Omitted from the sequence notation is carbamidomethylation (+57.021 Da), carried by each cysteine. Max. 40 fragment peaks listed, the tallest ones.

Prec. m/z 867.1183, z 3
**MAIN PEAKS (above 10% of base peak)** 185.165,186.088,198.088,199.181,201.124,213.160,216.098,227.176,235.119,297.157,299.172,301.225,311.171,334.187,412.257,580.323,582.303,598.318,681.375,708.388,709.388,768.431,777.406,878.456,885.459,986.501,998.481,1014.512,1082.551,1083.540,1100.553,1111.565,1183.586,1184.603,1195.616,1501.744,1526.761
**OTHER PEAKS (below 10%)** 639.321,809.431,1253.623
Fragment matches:
227.176,b2
412.257,b4
598.318,b6
768.431,b8
998.481,b10
1111.565,b11
199.181,a2
299.172,int. LGQ
334.187,int. PHV
580.323,int. PHVFV
708.388,int. PHVFVQ
Peptide: LLGQGEGIDDLTGFTPHVFVQSLVG
ID confidence: 90%
Elemental formula: C118H183N29O37; Monoisotopic mass: 2598.3330 Da; Error: +0.0 ppm; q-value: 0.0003; From protein: Signal recognition particle receptor FtsY (ftsY, A0A4Y4B6J2); Residues: 266-290; Observed mass: 2598.333 Da; Stretches of unproven order: G3-Q4, G5-E6, G7-I8, T12-G25

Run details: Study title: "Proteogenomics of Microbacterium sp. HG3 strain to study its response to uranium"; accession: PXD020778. Biological source: Microbacterium sp. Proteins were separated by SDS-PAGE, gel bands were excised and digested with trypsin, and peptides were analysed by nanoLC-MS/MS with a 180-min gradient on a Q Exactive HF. Experimental condition: strain: HG3. Digest: trypsin. The experiment used Q Exactive HF as its mass spectrometer.